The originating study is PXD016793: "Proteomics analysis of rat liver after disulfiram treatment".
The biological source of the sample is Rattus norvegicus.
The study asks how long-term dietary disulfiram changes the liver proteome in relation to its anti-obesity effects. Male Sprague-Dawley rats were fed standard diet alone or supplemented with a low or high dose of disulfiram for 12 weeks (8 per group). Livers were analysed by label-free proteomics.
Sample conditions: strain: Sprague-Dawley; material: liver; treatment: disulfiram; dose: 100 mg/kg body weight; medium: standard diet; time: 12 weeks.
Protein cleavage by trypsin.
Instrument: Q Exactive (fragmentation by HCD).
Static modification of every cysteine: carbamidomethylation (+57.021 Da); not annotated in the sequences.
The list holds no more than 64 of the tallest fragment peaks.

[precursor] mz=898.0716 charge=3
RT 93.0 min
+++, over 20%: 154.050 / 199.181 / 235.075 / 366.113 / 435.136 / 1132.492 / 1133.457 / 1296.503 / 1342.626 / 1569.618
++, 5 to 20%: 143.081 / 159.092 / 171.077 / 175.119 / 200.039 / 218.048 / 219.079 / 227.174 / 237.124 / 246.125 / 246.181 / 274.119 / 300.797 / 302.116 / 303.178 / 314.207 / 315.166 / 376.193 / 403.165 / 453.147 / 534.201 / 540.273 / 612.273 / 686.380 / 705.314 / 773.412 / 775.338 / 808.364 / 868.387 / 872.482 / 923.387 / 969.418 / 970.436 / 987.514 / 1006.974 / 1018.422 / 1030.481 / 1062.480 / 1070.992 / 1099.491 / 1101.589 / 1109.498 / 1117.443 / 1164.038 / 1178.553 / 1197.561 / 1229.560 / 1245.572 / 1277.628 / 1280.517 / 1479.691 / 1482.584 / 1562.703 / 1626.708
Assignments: 175.119 y1 +R, 303.178 y2 +Q, 705.314 y6, 868.387 y7 +Y, 969.418 y8 +T, 1132.492 y9 +Y, 1245.572 y10 +I, 1342.626 y11 +P, 1479.691 y12 +H, 1626.708 y13 +M[+15.9949], 1006.974 y17++, 1070.992 y18++ +Q, 1164.038 y20++ +SV, 1229.560 y21++ +M, 235.075 b2 +SM[+15.9949], 366.113 b3 +M, 453.147 b4 +S, 1062.480 y18-NH3++, 171.077 b2-CH4SO, 302.116 b3-CH4SO, 435.136 b4-H2O, 534.201 b5-H2O, 219.079 int(MS), 315.166 int(SVQ)
Interpretation: SM[+15.9949]MSVQSSLVM[+15.9949]HPIYTYGSEEQR 98%
Molecular formula: C113H178N30O40S3
Calculated mass: 2691.1979 Da
Error: -1.8 ppm
Cleavages seen: 15 of 22
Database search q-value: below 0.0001
Protein match: Glutaryl-CoA dehydrogenase, mitochondrial (Gcdh, A6IY64)
Species: Rattus norvegicus